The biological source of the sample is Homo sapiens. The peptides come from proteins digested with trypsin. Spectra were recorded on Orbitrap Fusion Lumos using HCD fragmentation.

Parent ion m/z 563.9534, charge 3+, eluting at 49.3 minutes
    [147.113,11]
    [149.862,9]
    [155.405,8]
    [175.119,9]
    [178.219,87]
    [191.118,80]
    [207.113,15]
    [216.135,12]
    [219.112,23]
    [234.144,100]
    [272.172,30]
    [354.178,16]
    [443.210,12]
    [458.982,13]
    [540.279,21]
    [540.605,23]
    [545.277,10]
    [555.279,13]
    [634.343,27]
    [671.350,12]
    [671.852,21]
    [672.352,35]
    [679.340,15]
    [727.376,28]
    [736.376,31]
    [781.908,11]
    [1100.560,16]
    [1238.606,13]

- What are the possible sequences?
  AFEK(gg)ELSHATIDSK
Confidence: secure

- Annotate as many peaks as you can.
  147.113,y1
191.118,a2
216.135,y2-H2O
219.112,b2
234.144,y2
540.279,y13+++
555.279,b9-H2O++
634.343,y6
671.350,b11++
671.852,y11++
727.376,y12-H2O++
736.376,y12++
1100.560,y10